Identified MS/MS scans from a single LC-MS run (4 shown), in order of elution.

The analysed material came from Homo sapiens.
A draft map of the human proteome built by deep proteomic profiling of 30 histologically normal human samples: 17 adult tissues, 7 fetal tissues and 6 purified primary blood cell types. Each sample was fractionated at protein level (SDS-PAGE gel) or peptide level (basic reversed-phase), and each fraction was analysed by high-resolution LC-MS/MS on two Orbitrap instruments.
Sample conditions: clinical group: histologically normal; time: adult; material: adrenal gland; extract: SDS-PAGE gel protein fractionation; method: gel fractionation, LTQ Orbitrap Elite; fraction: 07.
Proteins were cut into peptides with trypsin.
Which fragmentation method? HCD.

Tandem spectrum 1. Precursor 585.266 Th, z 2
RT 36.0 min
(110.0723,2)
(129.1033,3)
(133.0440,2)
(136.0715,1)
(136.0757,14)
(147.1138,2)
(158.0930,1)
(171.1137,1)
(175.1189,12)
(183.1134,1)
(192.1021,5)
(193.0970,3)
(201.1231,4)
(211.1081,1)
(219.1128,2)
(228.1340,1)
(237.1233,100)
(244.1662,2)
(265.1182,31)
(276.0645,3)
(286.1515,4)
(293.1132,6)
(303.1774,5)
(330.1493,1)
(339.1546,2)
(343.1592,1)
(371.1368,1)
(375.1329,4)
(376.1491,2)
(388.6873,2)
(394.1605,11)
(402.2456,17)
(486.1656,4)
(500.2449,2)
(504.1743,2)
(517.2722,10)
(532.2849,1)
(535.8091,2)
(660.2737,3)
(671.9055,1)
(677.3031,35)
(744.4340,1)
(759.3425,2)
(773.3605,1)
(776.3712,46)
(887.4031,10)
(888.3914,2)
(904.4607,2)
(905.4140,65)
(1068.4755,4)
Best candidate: TYEVC[Carbamidomethyl]DVQR - very high, 99%
PTMs: carbamidomethylation on C5; Chemical formula: C48H76N14O18S
Peak assignments: y1 at 175.1189 | y2 at 303.1774 | y3 at 402.2456 | y4 at 517.2722 | y5 at 677.3031 | y5++ at 339.1546 | y6 at 776.3712 | y6++ at 388.6873 | y7 at 905.4140 | y8 at 1068.4755 | b2 at 265.1182 | b3 at 394.1605 | y1-NH3 at 158.0930 | y2-NH3 at 286.1515 | y4-NH3 at 500.2449 | y5-NH3 at 660.2737 | y5-H2O++ at 330.1493 | y6-NH3 at 759.3425 | y7-H2O at 887.4031 | y7-NH3 at 888.3914 | b3-H2O at 376.1491 | a2 at 237.1233 | internal VQ at 228.1340 | internal C[Carbamidomethyl]D at 276.0645 | internal YE at 293.1132 | internal DVQ at 343.1592 | internal VC[Carbamidomethyl]D at 375.1329 | internal EVC[Carbamidomethyl]D at 504.1743 | imm. C(cam) at 133.0440 | imm. Y at 136.0757

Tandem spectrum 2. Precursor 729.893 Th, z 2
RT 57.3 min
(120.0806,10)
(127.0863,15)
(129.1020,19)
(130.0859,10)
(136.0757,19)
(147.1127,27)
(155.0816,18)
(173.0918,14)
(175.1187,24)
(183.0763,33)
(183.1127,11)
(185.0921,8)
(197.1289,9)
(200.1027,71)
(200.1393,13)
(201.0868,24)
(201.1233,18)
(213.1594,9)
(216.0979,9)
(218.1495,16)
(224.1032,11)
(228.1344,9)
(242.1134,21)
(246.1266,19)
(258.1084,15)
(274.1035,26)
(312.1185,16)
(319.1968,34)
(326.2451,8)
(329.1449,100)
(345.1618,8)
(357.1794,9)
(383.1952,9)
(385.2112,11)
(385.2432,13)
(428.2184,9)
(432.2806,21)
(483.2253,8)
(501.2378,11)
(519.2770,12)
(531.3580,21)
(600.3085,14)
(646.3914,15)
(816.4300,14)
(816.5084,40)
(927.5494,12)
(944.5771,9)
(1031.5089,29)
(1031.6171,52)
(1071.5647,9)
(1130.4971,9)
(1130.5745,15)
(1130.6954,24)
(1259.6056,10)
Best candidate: AQQ[Deamidated]VSQGLDVLTAK - high, 95%
PTMs: deamidation on Q3; Chemical formula: C62H107N17O23
Peak assignments: y1 at 147.1127 | y2 at 218.1495 | y3 at 319.1968 | y4 at 432.2806 | b2 at 200.1027 | b3 at 329.1449 | y1-H2O at 129.1020 | y1-NH3 at 130.0859 | y2-H2O at 200.1393 | y2-NH3 at 201.1233 | b2-NH3 at 183.0763 | b3-NH3 at 312.1185 | internal QQ[Deamidated]V at 357.1794 | internal VLTA at 385.2432

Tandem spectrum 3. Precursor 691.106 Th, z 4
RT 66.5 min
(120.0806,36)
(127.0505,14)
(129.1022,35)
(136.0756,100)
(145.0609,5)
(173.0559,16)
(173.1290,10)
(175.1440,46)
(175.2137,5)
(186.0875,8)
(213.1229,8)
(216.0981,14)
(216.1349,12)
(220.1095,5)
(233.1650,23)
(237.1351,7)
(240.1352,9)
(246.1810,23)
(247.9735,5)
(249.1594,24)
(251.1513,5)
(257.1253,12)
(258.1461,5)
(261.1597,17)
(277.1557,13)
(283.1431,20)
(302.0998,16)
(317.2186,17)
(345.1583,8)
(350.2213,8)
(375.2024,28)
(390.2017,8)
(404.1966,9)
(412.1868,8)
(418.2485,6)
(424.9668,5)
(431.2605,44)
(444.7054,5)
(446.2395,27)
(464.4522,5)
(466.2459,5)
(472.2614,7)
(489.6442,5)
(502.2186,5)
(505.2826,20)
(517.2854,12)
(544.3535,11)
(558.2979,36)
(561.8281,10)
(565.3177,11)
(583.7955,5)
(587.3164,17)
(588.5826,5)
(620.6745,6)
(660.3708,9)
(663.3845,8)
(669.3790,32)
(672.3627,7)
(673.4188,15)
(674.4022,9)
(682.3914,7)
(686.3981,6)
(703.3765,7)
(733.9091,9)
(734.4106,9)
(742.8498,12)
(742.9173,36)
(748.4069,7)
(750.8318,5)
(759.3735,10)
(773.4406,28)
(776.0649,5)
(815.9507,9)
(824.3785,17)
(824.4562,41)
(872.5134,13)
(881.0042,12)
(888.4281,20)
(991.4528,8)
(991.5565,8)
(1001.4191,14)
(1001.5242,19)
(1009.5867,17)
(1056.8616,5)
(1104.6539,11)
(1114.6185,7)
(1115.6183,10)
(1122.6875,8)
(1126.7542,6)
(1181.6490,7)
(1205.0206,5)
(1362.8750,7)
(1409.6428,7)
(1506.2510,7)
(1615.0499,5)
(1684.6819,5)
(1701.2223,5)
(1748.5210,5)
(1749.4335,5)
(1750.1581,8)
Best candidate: GDELSKEELLYFSQLHVSKPANEK - high, 90%
PTMs: none; Chemical formula: C123H193N31O41
Peak assignments: y3 at 390.2017 | y5 at 558.2979 | y6 at 686.3981 | y9++ at 505.2826 | y10++ at 561.8281 | y12++ at 669.3790 | y13++ at 742.9173 | b2 at 173.0559 | b3 at 302.0998 | b5 at 502.2186 | b7 at 759.3735 | b8++ at 444.7054 | y1-H2O at 129.1022 | y2-H2O at 258.1461 | y9-H2O at 991.5565 | y12-H2O++ at 660.3708 | y13-H2O++ at 733.9091 | a2 at 145.0609 | imm. F at 120.0806 | imm. Y at 136.0756 | y13-H2O++ M+1 at 734.4106

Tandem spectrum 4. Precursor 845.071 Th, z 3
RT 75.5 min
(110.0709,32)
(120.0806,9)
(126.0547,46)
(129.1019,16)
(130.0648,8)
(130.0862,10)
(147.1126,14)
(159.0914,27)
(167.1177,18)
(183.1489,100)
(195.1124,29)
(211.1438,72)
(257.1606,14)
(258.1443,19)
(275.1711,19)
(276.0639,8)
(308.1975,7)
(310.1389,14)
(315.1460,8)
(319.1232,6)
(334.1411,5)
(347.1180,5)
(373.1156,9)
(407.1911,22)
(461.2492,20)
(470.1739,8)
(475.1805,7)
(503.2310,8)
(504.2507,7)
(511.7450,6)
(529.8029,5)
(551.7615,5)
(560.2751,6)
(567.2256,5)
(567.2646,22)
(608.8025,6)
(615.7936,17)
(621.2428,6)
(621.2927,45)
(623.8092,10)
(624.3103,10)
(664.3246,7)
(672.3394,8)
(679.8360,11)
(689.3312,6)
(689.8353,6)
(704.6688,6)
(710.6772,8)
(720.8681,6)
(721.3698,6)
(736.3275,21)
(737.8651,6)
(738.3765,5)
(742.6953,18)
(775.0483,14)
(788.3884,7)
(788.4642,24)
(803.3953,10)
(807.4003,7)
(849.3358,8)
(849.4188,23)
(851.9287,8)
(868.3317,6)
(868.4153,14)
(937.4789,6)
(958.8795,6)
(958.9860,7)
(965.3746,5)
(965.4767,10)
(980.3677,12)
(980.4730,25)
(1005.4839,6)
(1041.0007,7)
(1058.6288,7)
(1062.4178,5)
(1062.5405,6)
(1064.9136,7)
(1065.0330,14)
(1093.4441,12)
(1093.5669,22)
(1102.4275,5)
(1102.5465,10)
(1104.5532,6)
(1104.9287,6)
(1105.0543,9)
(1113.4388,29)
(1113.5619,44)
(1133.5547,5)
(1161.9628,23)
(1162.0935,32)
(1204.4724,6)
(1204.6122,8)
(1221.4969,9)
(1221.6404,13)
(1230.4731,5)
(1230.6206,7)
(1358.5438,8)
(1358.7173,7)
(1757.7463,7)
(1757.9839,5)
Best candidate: LPPPPDC[Carbamidomethyl]PTSLHQLMLDC[Carbamidomethyl]WQK - high, 90%
PTMs: carbamidomethylation on C7 and carbamidomethylation on C18; Chemical formula: C112H173N29O32S3
Peak assignments: y1 at 147.1126 | y2 at 275.1711 | y3 at 461.2492 | b2 at 211.1438 | b3 at 308.1975 | y1-H2O at 129.1019 | y1-NH3 at 130.0862 | y2-H2O at 257.1606 | y2-NH3 at 258.1443 | a2 at 183.1489 | internal PPD at 310.1389 | internal PDC[Carbamidomethyl] at 373.1156 | internal PPPD at 407.1911 | internal PPPDC[Carbamidomethyl] at 567.2256 | imm. H at 110.0709 | imm. W at 159.0914